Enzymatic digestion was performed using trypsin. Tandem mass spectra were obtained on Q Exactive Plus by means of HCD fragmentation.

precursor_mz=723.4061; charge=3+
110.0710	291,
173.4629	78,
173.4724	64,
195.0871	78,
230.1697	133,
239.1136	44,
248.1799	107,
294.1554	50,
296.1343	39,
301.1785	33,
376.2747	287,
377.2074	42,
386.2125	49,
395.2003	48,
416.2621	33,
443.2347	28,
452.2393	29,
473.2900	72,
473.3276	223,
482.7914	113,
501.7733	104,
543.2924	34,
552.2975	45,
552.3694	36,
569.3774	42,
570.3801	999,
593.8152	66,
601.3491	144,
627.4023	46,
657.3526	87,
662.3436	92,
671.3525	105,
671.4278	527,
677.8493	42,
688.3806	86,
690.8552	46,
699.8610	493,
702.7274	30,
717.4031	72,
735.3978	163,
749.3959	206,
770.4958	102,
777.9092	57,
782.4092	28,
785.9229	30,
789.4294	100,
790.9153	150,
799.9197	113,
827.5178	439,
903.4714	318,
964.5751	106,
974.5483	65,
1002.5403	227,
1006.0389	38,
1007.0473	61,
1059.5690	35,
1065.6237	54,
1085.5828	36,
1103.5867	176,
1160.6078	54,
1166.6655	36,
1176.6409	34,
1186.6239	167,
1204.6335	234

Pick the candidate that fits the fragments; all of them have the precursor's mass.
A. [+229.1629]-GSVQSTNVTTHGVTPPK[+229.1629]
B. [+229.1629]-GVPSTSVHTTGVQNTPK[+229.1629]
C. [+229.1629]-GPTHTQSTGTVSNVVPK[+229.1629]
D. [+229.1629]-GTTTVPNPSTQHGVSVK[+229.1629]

A ([+229.1629]-GSVQSTNVTTHGVTPPK[+229.1629]).

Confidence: firm, 99%
Matched peaks:
- y3, 570.3801
- y4, 671.4278
- b12^2+, 699.8610
- y6, 827.5178
- b7, 903.4714
- immonium H, 110.0710
- y1, 376.2747
- b10, 1204.6335
- b8, 1002.5403
- y2, 473.3276
- b13^2+, 749.3959
- b9, 1103.5867
- b10-H2O, 1186.6239
- b14-H2O^2+, 790.9153
- b4, 601.3491
- cleaved tag, 230.1697
- b14^2+, 799.9197
- y7^2+, 482.7914
- y7, 964.5751
- b11^2+, 671.3525
- y5, 770.4958
- b6, 789.4294
- b11-H2O^2+, 662.3436
- b5, 688.3806
- int. HG, 195.0871
- b3, 473.2900
- p-H2O^3+, 717.4031
- a8, 974.5483
- y8, 1065.6237
- int. HGV, 294.1554
- int. THGV, 395.2003
- b12-H2O^2+, 690.8552
- int. TH, 239.1136
- int. THG, 296.1343
- y9, 1166.6655
- y3-H2O, 552.3694
- b9-H2O, 1085.5828
- a10, 1176.6409